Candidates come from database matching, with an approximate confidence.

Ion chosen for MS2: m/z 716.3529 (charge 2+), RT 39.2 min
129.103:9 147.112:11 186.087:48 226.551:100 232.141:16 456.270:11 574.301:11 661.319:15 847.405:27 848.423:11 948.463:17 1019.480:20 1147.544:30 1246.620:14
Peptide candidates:
1. GQVGAATWSVQDGR (prob. 99%)
PTMs: none
Formula: C60H94N20O21
Bond coverage: 8 of 13
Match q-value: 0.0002
Neutral mass: 1430.691 Da
Residues the ladder does not order: G1-Q2, G4-A5, V10-D12, G13-R14
What each peak is:
129.103 9 ?
147.112 11 ?
186.087 48 b2
226.551 100 ?
232.141 16 y2
456.270 11 ?
574.301 11 y5
661.319 15 y6
847.405 27 y7
848.423 11 ?
948.463 17 y8
1019.480 20 y9
1147.544 30 y11
1246.620 14 y12

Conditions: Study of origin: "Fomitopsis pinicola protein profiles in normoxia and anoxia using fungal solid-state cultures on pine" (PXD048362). The analysed material came from Fomitopsis pinicola. Proteolysis was carried out with trypsin. Run on Orbitrap Exploris 480.